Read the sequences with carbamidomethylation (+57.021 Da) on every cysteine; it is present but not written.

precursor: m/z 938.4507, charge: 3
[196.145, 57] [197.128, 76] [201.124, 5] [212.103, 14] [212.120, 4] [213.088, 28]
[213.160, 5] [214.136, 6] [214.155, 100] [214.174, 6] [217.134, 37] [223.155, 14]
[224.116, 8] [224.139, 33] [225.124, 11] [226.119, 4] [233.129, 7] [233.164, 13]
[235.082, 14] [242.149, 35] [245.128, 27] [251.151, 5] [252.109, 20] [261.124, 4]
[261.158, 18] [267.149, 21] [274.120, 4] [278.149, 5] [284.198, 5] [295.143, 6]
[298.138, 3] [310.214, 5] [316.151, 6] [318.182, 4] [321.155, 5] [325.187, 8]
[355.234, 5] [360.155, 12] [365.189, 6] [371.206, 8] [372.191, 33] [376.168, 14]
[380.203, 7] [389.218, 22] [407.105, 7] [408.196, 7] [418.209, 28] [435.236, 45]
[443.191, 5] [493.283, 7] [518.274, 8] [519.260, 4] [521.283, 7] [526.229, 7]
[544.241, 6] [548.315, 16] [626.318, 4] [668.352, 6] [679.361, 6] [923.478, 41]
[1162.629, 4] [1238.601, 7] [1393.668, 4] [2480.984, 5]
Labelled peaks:
* 435.24 = y3 +PYR
* 548.32 = y4 +L
* 679.36 = y5 +M
* 923.48 = y7 +PF
* 1238.60 = y9 +WE
* 242.15 = b2 +QL
* 389.22 = b3 +F
* 321.16 = y2-NH3
* 418.21 = y3-NH3
* 224.14 = b2-H2O
* 225.12 = b2-NH3
* 371.21 = b3-H2O
* 372.19 = b3-NH3
* 518.27 = b4-H2O
* 519.26 = b4-NH3
* 214.16 = a2
* 217.13 = int PF-CO
* 223.16 = int HI-CO
* 224.12 = int NH-CO
* 233.13 = int PY-CO
* 233.16 = int LF-CO
* 245.13 = int PF
* 251.15 = int HI
* 252.11 = int NH
* 261.12 = int PY
* 261.16 = int LF
* 267.15 = int FF-CO
* 274.12 = int IC
* 295.14 = int FF
* 318.18 = int FLG
* 376.17 = int PFM
* 407.11 = int CMD
* 408.20 = int GVNH
Best candidate: QLFFLGVNHICMDWEPFMLPYR (confidence 0.90)
Molecular formula: C133H189N31O31S3 | Theoretical neutral mass: 2812.3328 Da | Precursor mass error: -0.9 ppm | Intensity explained: 65% | Bond coverage: 7 of 21 | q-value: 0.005 | Observed mass: 2812.330 Da | Order taken from the database: Q1-L2, F4-D13, W14-E15, P16-F17, P20-R22

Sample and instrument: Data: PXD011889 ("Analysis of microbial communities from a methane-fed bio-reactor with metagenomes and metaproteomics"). The sample: organism: bioreactor microbial community (Methylocystis, Pseudoxanthomonas, Meiothermus); treatment: methane with selenate as electron acceptor. The enzyme used for digestion was trypsin. Instrument: Q Exactive Plus (fragmentation by HCD).